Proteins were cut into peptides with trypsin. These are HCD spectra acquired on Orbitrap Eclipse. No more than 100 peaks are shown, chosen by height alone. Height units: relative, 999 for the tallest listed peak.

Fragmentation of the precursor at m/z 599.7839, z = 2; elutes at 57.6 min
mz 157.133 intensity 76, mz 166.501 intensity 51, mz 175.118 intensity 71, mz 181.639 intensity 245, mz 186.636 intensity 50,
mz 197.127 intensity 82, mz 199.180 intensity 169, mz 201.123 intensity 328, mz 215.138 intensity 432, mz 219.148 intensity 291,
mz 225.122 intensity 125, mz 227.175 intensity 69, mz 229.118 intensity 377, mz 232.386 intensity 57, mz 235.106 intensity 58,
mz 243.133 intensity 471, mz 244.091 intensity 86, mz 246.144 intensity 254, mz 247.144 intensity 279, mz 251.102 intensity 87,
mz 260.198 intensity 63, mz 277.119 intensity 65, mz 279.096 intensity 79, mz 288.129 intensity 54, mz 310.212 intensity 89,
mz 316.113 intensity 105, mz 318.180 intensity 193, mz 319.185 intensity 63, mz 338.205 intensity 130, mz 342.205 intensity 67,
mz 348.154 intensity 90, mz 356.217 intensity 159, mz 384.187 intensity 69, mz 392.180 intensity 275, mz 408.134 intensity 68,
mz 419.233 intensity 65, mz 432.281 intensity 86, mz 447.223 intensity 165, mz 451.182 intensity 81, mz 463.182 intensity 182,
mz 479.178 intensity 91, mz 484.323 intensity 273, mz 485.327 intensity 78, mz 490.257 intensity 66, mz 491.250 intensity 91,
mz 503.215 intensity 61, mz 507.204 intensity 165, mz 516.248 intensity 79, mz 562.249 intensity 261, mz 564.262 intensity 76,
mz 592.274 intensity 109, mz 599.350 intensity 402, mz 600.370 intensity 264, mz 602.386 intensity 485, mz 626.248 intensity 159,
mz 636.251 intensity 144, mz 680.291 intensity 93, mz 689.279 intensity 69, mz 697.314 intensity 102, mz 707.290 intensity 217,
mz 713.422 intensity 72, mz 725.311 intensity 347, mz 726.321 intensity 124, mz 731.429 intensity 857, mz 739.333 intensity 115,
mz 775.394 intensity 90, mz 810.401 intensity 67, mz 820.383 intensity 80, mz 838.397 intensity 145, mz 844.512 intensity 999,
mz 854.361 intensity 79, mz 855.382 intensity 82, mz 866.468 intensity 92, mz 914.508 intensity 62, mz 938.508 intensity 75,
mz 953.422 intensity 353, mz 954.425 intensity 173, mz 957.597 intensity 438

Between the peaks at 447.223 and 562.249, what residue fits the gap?
Gap 115.026: aspartate (D), residue mass 115.027.

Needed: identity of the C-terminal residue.
That is asparagine (N).

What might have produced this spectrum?
1. VFAEDYLDIN (very strong)

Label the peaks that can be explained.
y2-NH3 (229.118); b8 (953.422); b6 (725.311); a2 (219.148); b2 (247.144); internal-DYL (392.180); b5 (562.249); y2 (246.144); b3 (318.180); internal-FAED (463.182); b8 iso1 (954.425); b4 (447.223); internal-DYLD (507.204); b7 (838.397); b6 iso1 (726.321); internal-AED (316.113); a6 (697.314); internal-AEDY (479.178); internal-FAE (348.154); b7-H2O (820.383); a7 (810.401); b3 iso1 (319.185)